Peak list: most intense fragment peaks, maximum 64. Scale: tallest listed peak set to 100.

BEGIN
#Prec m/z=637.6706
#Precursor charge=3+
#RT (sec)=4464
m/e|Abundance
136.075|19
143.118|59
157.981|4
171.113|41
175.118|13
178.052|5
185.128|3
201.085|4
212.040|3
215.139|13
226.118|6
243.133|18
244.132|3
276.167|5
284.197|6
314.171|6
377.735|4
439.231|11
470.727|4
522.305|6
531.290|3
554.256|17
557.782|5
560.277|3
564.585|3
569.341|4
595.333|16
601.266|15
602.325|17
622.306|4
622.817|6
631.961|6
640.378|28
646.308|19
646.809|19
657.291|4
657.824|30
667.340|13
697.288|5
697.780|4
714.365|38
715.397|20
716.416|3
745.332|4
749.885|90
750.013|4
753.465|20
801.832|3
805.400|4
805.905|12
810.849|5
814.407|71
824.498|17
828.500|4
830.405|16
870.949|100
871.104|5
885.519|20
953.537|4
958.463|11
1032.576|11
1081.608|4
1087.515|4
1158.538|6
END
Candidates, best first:
  AVLEALAEQYLDYTRR (99%)
Explained intensity: 58%
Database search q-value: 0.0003
Protein: Exopolysaccharide export protein (epsB, P72877)
Position in protein: 169-184
Protein's organism: Synechocystis sp.
Identified fragments: 136.08 (imm Y), 143.12 (a(2)), 171.11 (b(2)), 175.12 (y(1)), 185.13 (internal AL), 201.09 (internal EA), 215.14 (internal LE-CO), 243.13 (internal LE), 284.20 (b(3)), 314.17 (internal LEA), 557.78 (y(8)++), 595.33 (y(4)), 622.31 (y(9)++), 657.82 (y(10)++), 714.37 (y(11)++), 749.89 (y(12)++), 805.40 (y(13)-H2O++), 814.41 (y(13)++), 870.95 (y(14)++)

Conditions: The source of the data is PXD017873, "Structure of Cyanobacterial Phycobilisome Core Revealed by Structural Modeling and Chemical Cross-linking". Taxon: Synechocystis sp. PCC 6803 substr. GT-S. The study aims to model the structure of the cyanobacterial phycobilisome core and its coupling to the photosystems. Isolated phycobilisome core preparations were cross-linked with an isotope-coded cross-linker, and the cross-links were identified by mass spectrometry. The cross-link restraints were combined with homology modeling. The sample: treatment: BS3 chemical cross-linking. The protease here was trypsin. The data come from Q Exactive HF.